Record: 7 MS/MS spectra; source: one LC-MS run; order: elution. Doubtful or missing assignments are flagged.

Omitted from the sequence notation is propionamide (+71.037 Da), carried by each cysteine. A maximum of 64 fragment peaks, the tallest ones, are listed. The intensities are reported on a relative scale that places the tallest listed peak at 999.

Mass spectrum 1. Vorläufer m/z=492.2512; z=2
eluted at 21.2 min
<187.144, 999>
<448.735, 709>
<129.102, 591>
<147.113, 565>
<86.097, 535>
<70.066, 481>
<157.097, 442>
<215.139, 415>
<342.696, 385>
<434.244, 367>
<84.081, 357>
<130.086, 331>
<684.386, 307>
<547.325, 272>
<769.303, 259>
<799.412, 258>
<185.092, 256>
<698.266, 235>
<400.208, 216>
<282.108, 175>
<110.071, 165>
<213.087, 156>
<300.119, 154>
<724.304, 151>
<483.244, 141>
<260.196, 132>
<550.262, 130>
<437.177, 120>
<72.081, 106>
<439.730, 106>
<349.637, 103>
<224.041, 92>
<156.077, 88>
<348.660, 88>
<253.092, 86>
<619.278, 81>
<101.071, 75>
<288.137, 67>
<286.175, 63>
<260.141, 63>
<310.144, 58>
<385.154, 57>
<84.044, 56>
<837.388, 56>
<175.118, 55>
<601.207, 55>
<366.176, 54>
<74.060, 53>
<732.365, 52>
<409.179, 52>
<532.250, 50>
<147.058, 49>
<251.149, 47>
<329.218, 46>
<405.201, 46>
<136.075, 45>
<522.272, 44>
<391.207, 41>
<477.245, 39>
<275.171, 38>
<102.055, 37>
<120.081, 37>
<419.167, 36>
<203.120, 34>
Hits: {"SPDHICIK": "99%"}
Mods: only the fixed ones | Molecular formula: C42H70N12O13S | Monoisotopic mass: 982.4906 Da | Error: -2.8 ppm | Cleavage: one end was not made by the enzyme
Annotation: 448.735 -> y7²⁺, 129.102 -> y1-H2O, 147.113 -> y1, 86.097 -> immonium L/I, 70.066 -> immonium P, 157.097 -> a2, 342.696 -> y5²⁺, 434.244 -> y3, 84.081 -> immonium K-NH3, 130.086 -> y1-NH3, 684.386 -> y5, 547.325 -> y4, 799.412 -> y6, 185.092 -> b2, 400.208 -> y6²⁺, 282.108 -> b3-H2O, 110.071 -> immonium H, 213.087 -> int(PD), 300.119 -> b3, 724.304 -> b6, 483.244 -> parent-H2O²⁺, 260.196 -> y2, 550.262 -> b5, 437.177 -> b4, 439.730 -> y7-H2O²⁺, 253.092 -> int(DH), 288.137 -> int(IC), 260.141 -> int(IC-CO), 837.388 -> b7, 366.176 -> int(DHI), 409.179 -> a4, 532.250 -> b5-H2O, 251.149 -> int(HI), 391.207 -> y6-H2O²⁺, 419.167 -> b4-H2O

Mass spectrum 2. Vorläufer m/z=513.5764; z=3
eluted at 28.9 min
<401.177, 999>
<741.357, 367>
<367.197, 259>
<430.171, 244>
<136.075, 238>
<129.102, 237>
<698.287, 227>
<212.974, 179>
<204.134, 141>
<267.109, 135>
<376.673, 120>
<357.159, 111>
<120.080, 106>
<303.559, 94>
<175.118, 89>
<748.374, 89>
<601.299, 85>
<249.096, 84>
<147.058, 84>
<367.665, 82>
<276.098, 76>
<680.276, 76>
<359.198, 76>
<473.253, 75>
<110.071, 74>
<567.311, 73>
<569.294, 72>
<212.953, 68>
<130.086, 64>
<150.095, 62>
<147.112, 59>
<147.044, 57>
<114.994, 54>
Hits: {"EHYPNGVCTVYGK isolated at M+1": "99%"}
Mods: only the fixed ones | Molecular formula: C68H100N18O21S | Monoisotopic mass: 1536.7031 Da
Annotation: 741.357 -> y6, 367.197 -> y3, 430.171 -> b3, 136.075 -> immonium Y, 129.102 -> y1-H2O, 698.287 -> b6, 204.134 -> y2, 267.109 -> b2, 249.096 -> b2-H2O, 680.276 -> b6-H2O, 110.071 -> immonium H, 567.311 -> y5, 130.086 -> y1-NH3, 147.112 -> y1

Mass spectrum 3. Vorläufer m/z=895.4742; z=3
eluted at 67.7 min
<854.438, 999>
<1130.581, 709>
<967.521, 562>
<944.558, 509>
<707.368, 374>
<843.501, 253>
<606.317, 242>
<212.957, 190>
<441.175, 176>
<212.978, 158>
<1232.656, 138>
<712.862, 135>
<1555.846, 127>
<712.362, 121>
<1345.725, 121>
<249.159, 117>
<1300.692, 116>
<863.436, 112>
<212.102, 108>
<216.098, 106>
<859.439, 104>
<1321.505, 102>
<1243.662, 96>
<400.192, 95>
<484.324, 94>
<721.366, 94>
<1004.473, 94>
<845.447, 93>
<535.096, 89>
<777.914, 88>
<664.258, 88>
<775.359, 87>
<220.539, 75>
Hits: {"VTLRPYLTPNNN[Deamidated]GLYIFTGSSTVR": "60%", "VTLRPYLTPNN[Deamidated]NGLYIFTGSSTVR": "15%", "VTLRPYLTPN[Deamidated]NNGLYIFTGSSTVR": "15%"}
Positional isomers that this scan does not fully resolve.
Annotation (best match): 854.438 -> y8, 1130.581 -> y10, 967.521 -> y9, 944.558 -> b8, 707.368 -> y7, 843.501 -> b7, 606.317 -> y6, 712.862 -> b13-NH3²⁺, 712.362 -> b13-H2O²⁺, 1300.692 -> y12, 212.102 -> int(PN), 859.439 -> b15²⁺, 1243.662 -> y11, 721.366 -> b13²⁺, 777.914 -> b14²⁺

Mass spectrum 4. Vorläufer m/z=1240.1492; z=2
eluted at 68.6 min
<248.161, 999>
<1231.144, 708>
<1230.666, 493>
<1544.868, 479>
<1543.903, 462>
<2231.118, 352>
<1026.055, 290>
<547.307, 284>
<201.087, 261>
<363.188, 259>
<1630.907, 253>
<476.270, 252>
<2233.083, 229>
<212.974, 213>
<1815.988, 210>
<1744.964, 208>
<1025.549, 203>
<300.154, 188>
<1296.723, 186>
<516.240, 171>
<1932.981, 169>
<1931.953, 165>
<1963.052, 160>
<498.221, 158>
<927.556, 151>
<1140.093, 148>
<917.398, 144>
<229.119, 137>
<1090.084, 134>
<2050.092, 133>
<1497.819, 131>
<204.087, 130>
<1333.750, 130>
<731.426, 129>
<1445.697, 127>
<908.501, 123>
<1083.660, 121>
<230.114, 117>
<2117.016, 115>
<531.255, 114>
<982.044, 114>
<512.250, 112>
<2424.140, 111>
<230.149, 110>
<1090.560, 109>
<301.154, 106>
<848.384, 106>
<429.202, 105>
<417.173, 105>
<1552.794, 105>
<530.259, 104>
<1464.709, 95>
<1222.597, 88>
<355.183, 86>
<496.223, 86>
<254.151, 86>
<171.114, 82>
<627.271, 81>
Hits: {"EAVESFANSPLSYRPVAIALDTK isolated at M+1": "99%"}
Mods: none | Molecular formula: C111H176N28O36 | Monoisotopic mass: 2477.2802 Da
Annotation: 248.161 -> y2, 1231.144 -> parent-NH3²⁺, 1230.666 -> parent-H2O²⁺, 1543.903 -> y14, 2231.118 -> b21, 1026.055 -> y19²⁺ 13C, 547.307 -> y5, 201.087 -> b2, 363.188 -> y3, 1630.907 -> y15, 476.270 -> y4, 1815.988 -> y17, 1744.964 -> y16, 1025.549 -> y19²⁺, 300.154 -> b3, 1931.953 -> b18, 1963.052 -> y18, 498.221 -> b5-H2O, 927.556 -> y9, 917.398 -> b9-H2O, 229.119 -> int(VE), 1090.084 -> y20²⁺, 2050.092 -> y19, 1333.750 -> y12, 731.426 -> y7, 908.501 -> y17²⁺, 1083.660 -> y10, 982.044 -> y18²⁺, 230.149 -> y2-H2O, 848.384 -> b8, 429.202 -> b4, 171.114 -> int(AV)

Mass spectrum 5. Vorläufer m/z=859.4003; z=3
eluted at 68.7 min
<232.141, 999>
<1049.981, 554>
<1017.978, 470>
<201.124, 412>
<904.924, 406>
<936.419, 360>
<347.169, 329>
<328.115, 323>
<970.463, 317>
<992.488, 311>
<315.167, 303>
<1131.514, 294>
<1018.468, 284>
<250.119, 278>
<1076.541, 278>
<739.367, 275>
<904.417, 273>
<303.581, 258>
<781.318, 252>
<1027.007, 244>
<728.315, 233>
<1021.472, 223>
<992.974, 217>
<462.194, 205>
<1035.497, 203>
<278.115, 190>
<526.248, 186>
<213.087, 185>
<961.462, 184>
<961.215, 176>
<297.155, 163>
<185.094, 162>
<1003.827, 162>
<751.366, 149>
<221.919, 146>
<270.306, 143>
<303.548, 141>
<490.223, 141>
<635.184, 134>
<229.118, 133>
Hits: {"SLNYGGIGM[Oxidation]VIGHEITHGFDDN[Deamidated]GR": "90%"}
Mods: oxidation on M9 and deamidation on N22 | Molecular formula: C110H166N32O38S | Monoisotopic mass: 2575.1762 Da | Error: +1.1 ppm
Annotation: 232.141 -> y2, 1049.981 -> y20²⁺, 1017.978 -> y20-CH4SO²⁺, 201.124 -> b2, 904.924 -> y17-CH4SO²⁺ 13C, 936.419 -> y17²⁺, 347.169 -> y3, 315.167 -> b3, 1131.514 -> y21²⁺, 250.119 -> int(NY-CO), 904.417 -> y17-CH4SO²⁺, 781.318 -> y7, 728.315 -> y13²⁺, 1021.472 -> y19²⁺, 462.194 -> y4, 278.115 -> int(NY), 297.155 -> b3-H2O

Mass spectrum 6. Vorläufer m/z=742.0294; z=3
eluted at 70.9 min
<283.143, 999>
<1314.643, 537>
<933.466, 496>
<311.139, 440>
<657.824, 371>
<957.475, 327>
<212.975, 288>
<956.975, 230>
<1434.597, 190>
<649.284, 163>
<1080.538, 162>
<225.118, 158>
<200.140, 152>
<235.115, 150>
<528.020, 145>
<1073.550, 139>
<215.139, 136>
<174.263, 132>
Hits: {"FYAEGVEIPHFPQDFEVAK isolated at M+1": "60%"}
Annotation: 283.143 -> a2, 1314.643 -> y11, 933.466 -> y8, 311.139 -> b2, 657.824 -> y11²⁺, 957.475 -> y17²⁺ 13C, 956.975 -> y17²⁺, 1080.538 -> y9, 200.140 -> y2-H2O

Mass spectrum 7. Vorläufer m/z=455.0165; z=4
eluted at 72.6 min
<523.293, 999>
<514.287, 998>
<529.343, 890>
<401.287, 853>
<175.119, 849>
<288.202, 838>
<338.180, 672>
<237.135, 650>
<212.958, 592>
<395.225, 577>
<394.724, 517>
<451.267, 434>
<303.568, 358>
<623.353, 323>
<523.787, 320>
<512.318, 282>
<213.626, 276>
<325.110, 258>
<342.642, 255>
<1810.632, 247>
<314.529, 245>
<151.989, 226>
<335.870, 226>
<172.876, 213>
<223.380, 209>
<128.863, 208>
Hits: {"HVTVTHLLSGLEQILR isolated at M+1": "99%"}
Mods: none | Molecular formula: C81H138N24O23 | Monoisotopic mass: 1815.0367 Da
Annotation: 523.293 -> b10²⁺, 514.287 -> b10-H2O²⁺, 529.343 -> y4, 401.287 -> y3, 175.119 -> y1, 288.202 -> y2, 338.180 -> b3, 237.135 -> b2, 395.225 -> b7²⁺ 13C, 394.724 -> b7²⁺, 451.267 -> b8²⁺, 512.318 -> y4-NH3

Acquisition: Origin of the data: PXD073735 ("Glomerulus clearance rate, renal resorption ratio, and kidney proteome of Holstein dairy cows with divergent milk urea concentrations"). Species: Bos taurus. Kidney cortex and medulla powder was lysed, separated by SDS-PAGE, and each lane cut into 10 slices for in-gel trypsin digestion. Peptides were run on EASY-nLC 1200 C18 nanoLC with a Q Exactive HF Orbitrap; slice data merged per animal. Conditions of this sample: strain: German Holstein; material: kidney cortex and medulla; medium: total mixed ration, 15% crude protein. Digestion was done with trypsin. Which instrument? Q Exactive HF.